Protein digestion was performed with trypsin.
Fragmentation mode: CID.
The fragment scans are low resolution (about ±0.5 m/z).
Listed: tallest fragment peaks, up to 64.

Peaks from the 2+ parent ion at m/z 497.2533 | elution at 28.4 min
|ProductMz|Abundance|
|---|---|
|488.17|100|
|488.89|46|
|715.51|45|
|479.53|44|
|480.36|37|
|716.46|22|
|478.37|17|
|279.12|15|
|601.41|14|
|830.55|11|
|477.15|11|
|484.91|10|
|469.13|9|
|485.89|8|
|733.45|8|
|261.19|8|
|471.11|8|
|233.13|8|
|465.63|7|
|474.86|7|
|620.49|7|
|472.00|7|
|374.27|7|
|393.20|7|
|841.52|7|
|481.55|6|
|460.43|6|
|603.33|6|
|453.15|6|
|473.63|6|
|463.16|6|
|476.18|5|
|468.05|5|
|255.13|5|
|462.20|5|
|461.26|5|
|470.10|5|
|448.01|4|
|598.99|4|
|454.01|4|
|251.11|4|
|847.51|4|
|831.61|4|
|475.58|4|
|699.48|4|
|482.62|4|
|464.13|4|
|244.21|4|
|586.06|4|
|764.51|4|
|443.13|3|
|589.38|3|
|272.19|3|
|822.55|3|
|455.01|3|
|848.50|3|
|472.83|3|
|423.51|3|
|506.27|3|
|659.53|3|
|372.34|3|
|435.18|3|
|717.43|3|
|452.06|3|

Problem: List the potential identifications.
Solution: YDNININK
Estimated confidence: 99%
Other contenders: none in contention

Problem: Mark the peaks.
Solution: 715.51 -> y6; 716.46 -> y6 isotope; 478.37 -> a4; 279.12 -> b2; 601.41 -> y5; 830.55 -> y7; 733.45 -> b6; 261.19 -> y2; 374.27 -> y3; 393.20 -> b3; 603.33 -> b5-NH3; 251.11 -> a2; 847.51 -> b7; 831.61 -> y7 isotope; 244.21 -> y2-NH3; 848.50 -> b7 isotope; 506.27 -> b4